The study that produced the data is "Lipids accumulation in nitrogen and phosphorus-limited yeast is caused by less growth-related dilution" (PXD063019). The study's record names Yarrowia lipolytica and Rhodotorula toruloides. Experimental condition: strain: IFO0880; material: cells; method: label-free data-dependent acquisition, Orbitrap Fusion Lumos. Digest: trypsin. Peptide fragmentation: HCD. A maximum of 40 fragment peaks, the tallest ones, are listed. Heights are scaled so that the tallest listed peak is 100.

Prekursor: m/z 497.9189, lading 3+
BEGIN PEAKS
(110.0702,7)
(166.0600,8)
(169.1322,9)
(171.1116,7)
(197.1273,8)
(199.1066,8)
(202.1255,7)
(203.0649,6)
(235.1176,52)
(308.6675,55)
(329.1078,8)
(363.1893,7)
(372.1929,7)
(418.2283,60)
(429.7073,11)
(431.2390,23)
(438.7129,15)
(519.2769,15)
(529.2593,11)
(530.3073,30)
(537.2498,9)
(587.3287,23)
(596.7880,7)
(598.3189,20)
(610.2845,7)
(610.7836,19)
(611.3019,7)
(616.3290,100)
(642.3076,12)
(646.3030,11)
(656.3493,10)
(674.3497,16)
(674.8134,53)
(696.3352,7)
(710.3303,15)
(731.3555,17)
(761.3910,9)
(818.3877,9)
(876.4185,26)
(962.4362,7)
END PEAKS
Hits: {"PHPVVGSSDPTPSSK": "confident, 99%"}
PTMs: none; Chemical formula: C64H102N18O23; Error: -1.1 ppm; Cleavages seen: 9 of 14; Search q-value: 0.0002; Measured neutral mass: 1490.735 Da; Order not shown by the fragments: P1-H2, P3-V4, P12-K15
Ions assigned:
BEGIN PEAKS
(110.0702,7) immonium H
(166.0600,8) ?
(169.1322,9) internal PV-CO
(171.1116,7) internal PT-CO
(197.1273,8) internal PV
(199.1066,8) internal PT
(202.1255,7) ?
(203.0649,6) internal SD
(235.1176,52) b_2
(308.6675,55) y_6++
(329.1078,8) ?
(363.1893,7) ?
(372.1929,7) b_8-H2O++
(418.2283,60) y_4
(429.7073,11) b_9-H2O++
(431.2390,23) b_4
(438.7129,15) b_9++
(519.2769,15) y_5
(529.2593,11) ?
(530.3073,30) b_5
(537.2498,9) ?
(587.3287,23) b_6
(596.7880,7) ?
(598.3189,20) y_6-H2O
(610.2845,7) ?
(610.7836,19) ?
(611.3019,7) ?
(616.3290,100) y_6
(642.3076,12) ?
(646.3030,11) ?
(656.3493,10) b_7-H2O
(674.3497,16) ?
(674.8134,53) ?
(696.3352,7) ?
(710.3303,15) ?
(731.3555,17) y_7
(761.3910,9) b_8
(818.3877,9) y_8
(876.4185,26) b_9
(962.4362,7) y_10
END PEAKS